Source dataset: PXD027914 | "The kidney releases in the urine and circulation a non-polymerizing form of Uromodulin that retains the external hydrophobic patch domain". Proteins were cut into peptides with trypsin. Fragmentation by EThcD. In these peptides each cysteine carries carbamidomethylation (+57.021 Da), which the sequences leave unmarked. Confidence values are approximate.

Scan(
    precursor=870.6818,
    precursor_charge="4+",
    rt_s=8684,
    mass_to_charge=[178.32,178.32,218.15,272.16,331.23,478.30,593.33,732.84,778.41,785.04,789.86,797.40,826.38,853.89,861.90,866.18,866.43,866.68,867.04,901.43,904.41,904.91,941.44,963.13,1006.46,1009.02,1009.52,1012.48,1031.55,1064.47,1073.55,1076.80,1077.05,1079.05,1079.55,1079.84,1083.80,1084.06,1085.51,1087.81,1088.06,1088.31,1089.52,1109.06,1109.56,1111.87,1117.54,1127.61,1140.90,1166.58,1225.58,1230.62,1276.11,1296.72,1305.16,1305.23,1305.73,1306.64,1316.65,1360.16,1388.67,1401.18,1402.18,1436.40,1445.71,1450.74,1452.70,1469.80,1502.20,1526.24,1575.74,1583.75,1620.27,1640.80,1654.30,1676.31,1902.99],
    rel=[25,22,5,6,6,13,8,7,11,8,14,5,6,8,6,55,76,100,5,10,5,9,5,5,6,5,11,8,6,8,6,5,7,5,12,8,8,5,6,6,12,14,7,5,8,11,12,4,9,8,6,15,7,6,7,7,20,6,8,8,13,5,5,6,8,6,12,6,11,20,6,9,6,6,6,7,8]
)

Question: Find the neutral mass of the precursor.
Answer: Applying (m/z − 1.00728) × 4 yields 3478.698 Da.

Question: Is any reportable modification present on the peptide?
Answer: None to report.

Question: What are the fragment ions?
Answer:
| m/z | ion |
|---|---|
| 218.15 | y2 |
| 331.23 | y3 |
| 478.30 | c4 |
| 593.33 | y5 |
| 732.84 | z14²⁺ |
| 778.41 | y7 |
| 785.04 | y23³⁺ |
| 789.86 | z15²⁺ |
| 826.38 | y16²⁺ |
| 853.89 | z17²⁺ |
| 861.90 | y17²⁺ |
| 866.18 | precursor-H2O⁴⁺ |
| 866.43 | precursor-NH3⁴⁺ |
| 866.68 | precursor-NH3⁴⁺ iso1 |
| 901.43 | b26³⁺ |
| 904.41 | z18²⁺ |
| 904.91 | z18²⁺ iso1 |
| 963.13 | b28³⁺ |
| 1006.46 | z20²⁺ |
| 1009.02 | c19²⁺ |
| 1009.52 | c19²⁺ iso1 |
| 1031.55 | c9 |
| 1073.55 | c20²⁺ |
| 1079.84 | z31³⁺ |
| 1109.06 | c21²⁺ |
| 1109.56 | c21²⁺ iso1 |
| 1111.87 | b32³⁺ |
| 1117.54 | c32³⁺ |
| 1127.61 | b10 |
| 1166.58 | c22²⁺ |
| 1225.58 | z24²⁺ |
| 1230.62 | c23²⁺ |
| 1276.11 | z25²⁺ |
| 1316.65 | c25²⁺ |
| 1360.16 | c26²⁺ |
| 1388.67 | c27²⁺ |
| 1401.18 | z27²⁺ |
| 1452.70 | y28²⁺ |
| 1469.80 | c13 |
| 1502.20 | z29²⁺ |
| 1526.24 | c29²⁺ |
| 1575.74 | z30²⁺ |
| 1583.75 | y30²⁺ |
| 1902.99 | c18 |

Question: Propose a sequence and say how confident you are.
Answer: LLSFDSHITLPLDFGTAGNEADKDGSGQFDLAK (0.99)

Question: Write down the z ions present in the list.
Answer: z14, z15, z17, z18, z20, z24, z25, z27, z29, z30 and z31.

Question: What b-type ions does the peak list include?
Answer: b10, b26, b28 and b32.

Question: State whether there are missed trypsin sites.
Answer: Yes; the enzyme missed 1, after K23.

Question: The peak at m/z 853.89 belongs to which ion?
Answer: m/z 853.89 = z17²⁺; the last 17 residues (AGNEADKDGSGQFDLAK), charge 2+.